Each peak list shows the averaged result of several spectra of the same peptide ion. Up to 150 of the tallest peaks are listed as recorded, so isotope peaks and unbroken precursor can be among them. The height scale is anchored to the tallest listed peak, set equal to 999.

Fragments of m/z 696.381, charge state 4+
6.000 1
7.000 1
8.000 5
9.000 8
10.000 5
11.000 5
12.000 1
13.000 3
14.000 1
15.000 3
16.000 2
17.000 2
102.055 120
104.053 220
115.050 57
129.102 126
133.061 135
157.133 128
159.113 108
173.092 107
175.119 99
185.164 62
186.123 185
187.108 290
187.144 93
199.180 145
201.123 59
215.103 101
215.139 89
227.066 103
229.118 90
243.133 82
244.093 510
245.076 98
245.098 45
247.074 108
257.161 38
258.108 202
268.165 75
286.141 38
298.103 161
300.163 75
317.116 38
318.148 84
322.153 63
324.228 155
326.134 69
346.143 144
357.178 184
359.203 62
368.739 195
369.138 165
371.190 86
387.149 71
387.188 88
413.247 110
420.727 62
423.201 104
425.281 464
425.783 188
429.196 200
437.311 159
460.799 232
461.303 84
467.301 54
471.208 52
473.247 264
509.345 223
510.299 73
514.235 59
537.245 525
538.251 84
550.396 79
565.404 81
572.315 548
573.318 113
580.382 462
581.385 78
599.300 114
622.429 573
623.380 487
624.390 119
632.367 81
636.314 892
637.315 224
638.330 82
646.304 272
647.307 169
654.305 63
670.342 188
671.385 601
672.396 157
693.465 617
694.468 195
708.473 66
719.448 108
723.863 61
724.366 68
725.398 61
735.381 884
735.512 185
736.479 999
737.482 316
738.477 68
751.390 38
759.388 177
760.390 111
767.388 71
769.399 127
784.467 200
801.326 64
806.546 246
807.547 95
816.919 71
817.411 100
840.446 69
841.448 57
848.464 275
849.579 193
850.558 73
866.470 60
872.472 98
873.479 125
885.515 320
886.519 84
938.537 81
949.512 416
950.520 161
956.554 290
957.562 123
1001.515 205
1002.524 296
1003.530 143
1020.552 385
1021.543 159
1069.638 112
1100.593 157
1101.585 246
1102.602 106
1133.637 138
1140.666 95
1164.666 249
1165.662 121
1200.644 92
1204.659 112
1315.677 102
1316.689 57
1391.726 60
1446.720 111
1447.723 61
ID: [Carbamyl]-AGKPLLIIAEDVEGEALATLVVNTM[Oxidation]R - 95%
Chemical formula: C121H208N32O40S
Matched intensity: 55%
Source protein: Chaperonin GroEL (groEL, P0A6F5)
Annotated peaks:
b7: 736.479
y5: 636.314
y6: 735.381
y6-CH4SO: 671.385
y5-CH4SO: 572.315
y4: 537.245
b6: 623.380
b8++: 425.281
y8: 949.512
y9: 1020.552
y8-CH4SO: 885.515
b7 isotope: 737.482
y9-CH4SO: 956.554
y7: 848.464
y4-CH4SO: 473.247
b11: 1164.666
b9++: 460.799
y5 isotope: 637.315
imm M: 104.053
int. GEA: 258.108
int. IAED: 429.196
y7-CH4SO: 784.467
b7++: 368.739
b8++ isotope: 425.783
y8 isotope: 950.520
int. PLLI: 437.311
y9 isotope: 1021.543
y6-CH4SO isotope: 672.396
int. PLL: 324.228
y10: 1133.637
b17-NH3++: 873.479
y9-CH4SO isotope: 957.562
b11 isotope: 1165.662
imm E: 102.055
b6 isotope: 624.390
y5-CH4SO isotope: 573.318
y10-CH4SO: 1069.638
y11: 1204.659
b7-NH3: 719.448
y3: 423.201
b16-NH3++ isotope: 817.411
y1: 175.119
y11-CH4SO: 1140.666
int. GEAL: 371.190
y4 isotope: 538.251
b9++ isotope: 461.303
y8-CH4SO isotope: 886.519
b12++: 632.367
int. PLLII: 550.396
b3: 300.163
b5: 510.299
int. EGEA: 387.149
b16-NH3++: 816.919
b7 2nd isotope: 738.477
a7: 708.473
y2: 322.153
y3-CH4SO: 359.203
b14++: 725.398
b1: 115.050
int. VEG: 286.141
y14-H2O++: 751.390

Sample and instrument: Sample: Escherichia coli. These are HCD spectra.